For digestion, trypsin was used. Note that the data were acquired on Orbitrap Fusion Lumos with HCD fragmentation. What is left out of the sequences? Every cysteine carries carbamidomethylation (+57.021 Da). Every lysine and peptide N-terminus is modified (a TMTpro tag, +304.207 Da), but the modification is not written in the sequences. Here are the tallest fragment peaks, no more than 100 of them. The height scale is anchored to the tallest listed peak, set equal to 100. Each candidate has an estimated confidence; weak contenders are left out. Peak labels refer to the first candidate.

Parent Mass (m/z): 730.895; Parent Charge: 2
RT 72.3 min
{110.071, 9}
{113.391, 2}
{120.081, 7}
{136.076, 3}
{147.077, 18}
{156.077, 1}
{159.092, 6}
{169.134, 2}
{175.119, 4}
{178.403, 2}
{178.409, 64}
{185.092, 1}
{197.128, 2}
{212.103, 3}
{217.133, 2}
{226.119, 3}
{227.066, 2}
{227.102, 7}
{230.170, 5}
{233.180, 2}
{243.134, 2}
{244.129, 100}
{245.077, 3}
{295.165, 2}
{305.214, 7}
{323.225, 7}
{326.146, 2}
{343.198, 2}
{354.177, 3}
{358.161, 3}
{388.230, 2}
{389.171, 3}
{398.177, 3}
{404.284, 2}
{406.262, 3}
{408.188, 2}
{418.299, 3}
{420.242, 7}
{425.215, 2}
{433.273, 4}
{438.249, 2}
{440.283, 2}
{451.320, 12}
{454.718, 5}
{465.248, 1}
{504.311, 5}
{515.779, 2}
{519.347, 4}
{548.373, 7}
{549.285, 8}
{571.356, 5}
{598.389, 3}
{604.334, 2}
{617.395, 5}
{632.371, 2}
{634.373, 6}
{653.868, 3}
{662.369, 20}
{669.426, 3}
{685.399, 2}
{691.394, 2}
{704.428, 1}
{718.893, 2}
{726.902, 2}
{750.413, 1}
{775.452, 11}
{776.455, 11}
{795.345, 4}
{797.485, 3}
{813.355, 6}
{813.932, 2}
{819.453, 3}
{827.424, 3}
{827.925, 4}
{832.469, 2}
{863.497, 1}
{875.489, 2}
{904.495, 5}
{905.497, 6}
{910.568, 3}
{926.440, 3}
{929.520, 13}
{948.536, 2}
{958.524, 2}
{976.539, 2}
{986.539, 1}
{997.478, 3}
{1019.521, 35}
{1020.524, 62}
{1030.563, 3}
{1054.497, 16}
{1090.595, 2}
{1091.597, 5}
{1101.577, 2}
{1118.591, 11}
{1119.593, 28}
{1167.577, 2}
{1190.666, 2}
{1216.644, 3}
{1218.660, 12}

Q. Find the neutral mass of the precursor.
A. By the relation M = (m/z − 1.00728) × 2, M is 1459.775 Da.

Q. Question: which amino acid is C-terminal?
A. It is glutamine (Q).

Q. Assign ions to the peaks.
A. 147.077 is y1, 226.119 is y2-H2O, 227.102 is y2-NH3, 244.129 is y2, 305.214 is intact tag, 343.198 is y3, 358.161 is int. LED, 420.242 is b1, 549.285 is b2, 634.373 is a3, 662.369 is b3, 775.452 is b4, 904.495 is b5, 1019.521 is b6, 1090.595 is a7, 1118.591 is b7

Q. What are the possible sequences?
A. DELLEDVVPQ
P(correct): 99%

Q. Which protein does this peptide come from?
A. Rab3 GTPase-activating protein catalytic subunit (RAB3GAP1, Q15042), residues 90 to 99.

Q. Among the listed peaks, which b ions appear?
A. b1, b2, b3, b4, b5, b6 and b7.

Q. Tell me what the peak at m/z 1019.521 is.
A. The ion b6 accounts for m/z 1019.521: the first 6 residues (DELLED), charge 1+.

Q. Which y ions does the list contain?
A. y1, y2 and y3.